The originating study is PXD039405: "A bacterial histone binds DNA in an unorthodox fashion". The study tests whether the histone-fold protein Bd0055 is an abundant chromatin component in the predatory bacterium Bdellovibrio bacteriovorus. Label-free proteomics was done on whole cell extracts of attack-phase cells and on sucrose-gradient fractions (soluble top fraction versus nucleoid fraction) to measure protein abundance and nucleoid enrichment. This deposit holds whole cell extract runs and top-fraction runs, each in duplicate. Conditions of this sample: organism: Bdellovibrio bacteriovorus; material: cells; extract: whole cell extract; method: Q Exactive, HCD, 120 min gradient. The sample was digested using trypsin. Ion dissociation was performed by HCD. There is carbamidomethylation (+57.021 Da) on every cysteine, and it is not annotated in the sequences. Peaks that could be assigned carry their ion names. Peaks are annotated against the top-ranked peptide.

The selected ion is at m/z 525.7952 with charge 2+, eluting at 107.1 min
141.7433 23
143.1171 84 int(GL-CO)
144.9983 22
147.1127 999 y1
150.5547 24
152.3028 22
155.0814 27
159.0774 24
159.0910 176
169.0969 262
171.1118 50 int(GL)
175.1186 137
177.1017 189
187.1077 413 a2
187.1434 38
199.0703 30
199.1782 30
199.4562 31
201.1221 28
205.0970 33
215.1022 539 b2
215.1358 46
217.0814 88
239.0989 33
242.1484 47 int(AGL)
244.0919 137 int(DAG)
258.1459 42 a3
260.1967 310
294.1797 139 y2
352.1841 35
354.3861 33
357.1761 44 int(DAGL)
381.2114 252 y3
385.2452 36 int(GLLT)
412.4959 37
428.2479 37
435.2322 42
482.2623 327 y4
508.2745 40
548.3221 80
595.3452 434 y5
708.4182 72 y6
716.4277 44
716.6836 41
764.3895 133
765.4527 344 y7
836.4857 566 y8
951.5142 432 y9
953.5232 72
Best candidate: VDAGLLTSFK (99%)
Mods: none | Calculated monoisotopic mass: 1049.5757 Da | Precursor error: +0.1 ppm | Explained intensity: 70% | Bond coverage: 9 of 9 | Source protein: Transcriptional regulator (B9G79_12900, A0A1Z3NAA0) | Protein's organism: Bdellovibrio bacteriovorus | Specificity: one end was not made by the enzyme